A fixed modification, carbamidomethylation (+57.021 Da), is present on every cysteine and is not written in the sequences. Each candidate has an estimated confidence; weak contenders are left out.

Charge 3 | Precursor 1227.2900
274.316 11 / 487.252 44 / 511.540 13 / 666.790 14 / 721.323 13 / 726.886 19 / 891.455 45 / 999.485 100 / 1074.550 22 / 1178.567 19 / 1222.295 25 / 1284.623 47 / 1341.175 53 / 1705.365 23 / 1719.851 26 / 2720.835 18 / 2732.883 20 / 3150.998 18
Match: LQAVDDRYIHLQLTDIQYSASHIPQSEQWPK
Est. probability: 0.60
Alternatives: something else 0.40
Peak annotations:
- y8, 999.485
- y20²⁺, 1178.567
- y29²⁺, 1719.851
- b9, 1074.550
- b12²⁺, 726.886
- b15²⁺, 891.455
- b22²⁺, 1284.623
- b23²⁺, 1341.175

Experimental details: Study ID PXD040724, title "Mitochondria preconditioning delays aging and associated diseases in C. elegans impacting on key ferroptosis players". Sample from Caenorhabditis elegans. The study asks whether mild iron depletion, through frataxin silencing or the iron chelator bipyridine, protects C. elegans against hypoxia-, age- and proteotoxicity-induced neuromuscular decline, possibly by counteracting ferroptosis. Proteomics of worm lysates was used to examine the mechanism. Sample details: material: whole worms; extract: tryptic digest of worm lysate. Digestion: trypsin. The measurements were made on Q Exactive.